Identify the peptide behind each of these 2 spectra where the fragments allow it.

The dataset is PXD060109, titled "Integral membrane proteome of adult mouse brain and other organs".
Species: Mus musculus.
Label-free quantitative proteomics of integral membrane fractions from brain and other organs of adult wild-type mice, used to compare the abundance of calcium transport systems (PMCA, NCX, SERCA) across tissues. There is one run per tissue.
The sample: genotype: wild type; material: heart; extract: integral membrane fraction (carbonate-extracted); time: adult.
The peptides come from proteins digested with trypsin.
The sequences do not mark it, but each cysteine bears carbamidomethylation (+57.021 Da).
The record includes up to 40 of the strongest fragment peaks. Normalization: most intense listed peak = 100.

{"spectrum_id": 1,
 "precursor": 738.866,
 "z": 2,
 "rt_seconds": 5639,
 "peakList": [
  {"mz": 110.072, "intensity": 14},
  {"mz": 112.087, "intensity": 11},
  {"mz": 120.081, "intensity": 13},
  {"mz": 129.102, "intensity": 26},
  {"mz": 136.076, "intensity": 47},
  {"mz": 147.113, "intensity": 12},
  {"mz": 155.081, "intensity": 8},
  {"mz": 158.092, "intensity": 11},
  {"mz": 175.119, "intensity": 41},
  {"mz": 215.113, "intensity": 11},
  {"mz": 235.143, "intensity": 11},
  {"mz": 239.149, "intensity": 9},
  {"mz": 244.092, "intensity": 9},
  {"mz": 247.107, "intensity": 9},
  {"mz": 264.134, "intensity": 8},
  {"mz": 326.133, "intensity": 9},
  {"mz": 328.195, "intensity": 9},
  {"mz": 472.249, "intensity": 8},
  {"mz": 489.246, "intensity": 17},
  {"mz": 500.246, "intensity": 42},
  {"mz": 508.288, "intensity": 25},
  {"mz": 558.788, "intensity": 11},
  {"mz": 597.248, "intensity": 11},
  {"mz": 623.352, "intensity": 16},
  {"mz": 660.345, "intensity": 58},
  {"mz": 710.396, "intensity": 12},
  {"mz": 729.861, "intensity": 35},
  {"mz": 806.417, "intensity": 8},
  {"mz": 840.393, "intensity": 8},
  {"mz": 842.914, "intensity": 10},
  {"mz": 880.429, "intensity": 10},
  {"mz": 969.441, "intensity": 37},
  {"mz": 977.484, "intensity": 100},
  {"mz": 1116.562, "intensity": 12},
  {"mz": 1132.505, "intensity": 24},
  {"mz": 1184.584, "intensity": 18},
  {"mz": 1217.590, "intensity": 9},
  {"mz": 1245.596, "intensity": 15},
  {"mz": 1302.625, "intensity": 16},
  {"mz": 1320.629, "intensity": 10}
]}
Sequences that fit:
1) (+27.99)-ESVRPGWEYLGR 65%
2) ES(+27.99)VRPGWEYLGR 15%
Precursor neutral mass: 1475.717 Da
Assignments for the leading candidate: 977.48 = y8 | 660.35 = y11^2+ | 136.08 = imm. Y | 500.25 = b4 | 175.12 = y1 | 969.44 = b8 | 729.86 = parent-H2O^2+ | 508.29 = y4 | 1132.51 = b9 | 489.25 = y8^2+ | 1245.60 = b10 | 1116.56 = y9-NH3 | 112.09 = imm. R-NH3 | 158.09 = y1-NH3 | 215.11 = y2-NH3 | 558.79 = y9-NH3^2+ | 880.43 = y7 | 326.13 = b3-H2O | 328.20 = y3-NH3 | 1217.59 = a10 | 840.39 = b7 | 155.08 = internal PG | 472.25 = a4

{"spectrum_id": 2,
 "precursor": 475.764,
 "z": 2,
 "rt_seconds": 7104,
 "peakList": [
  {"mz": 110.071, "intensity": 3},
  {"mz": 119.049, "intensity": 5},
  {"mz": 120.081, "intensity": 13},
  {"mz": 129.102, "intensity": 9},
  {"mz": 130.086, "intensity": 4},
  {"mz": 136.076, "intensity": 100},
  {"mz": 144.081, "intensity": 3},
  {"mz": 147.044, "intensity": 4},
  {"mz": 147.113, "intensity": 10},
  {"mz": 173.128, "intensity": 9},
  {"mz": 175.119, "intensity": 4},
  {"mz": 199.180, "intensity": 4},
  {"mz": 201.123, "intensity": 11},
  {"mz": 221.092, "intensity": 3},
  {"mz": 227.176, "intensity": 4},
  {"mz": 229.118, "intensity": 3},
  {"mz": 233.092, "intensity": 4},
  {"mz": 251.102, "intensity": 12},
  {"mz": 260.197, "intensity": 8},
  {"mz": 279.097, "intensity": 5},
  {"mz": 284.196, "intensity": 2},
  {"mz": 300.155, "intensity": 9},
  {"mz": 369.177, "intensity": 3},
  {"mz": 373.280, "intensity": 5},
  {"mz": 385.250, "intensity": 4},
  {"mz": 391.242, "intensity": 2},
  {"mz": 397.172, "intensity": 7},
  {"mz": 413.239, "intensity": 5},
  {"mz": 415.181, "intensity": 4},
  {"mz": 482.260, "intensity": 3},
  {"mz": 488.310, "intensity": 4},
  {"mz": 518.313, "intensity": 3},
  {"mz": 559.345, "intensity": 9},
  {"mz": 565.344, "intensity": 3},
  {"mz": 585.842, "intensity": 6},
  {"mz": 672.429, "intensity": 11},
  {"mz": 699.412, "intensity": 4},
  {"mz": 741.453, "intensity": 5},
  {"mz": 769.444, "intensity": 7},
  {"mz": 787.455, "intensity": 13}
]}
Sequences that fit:
1) YS(+27.99)LADLLK 90%
Chemical formula: C44H71N9O14
Calculated monoisotopic mass: 949.5120 Da
Source protein: Protein-cysteine N-palmitoyltransferase HHAT-like protein (Hhatl, Q9D1G3)
Species: Mus musculus
Precursor neutral mass: 949.513 Da
Order taken from the database: none
Assignments: 136.08 = imm. Y | 787.46 = y7 | 251.10 = a2 | 672.43 = y6 | 201.12 = internal S(+27.99)L-CO | 147.11 = y1 | 129.10 = y1-H2O | 559.35 = y5 | 300.16 = internal S(+27.99)LA | 260.20 = y2 | 769.44 = y7-H2O | 279.10 = b2 | 373.28 = y3 | 413.24 = internal LADL | 130.09 = y1-NH3 | 227.18 = internal LL | 199.18 = internal LL-CO | 488.31 = y4 | 415.18 = internal S(+27.99)LAD | 229.12 = internal S(+27.99)L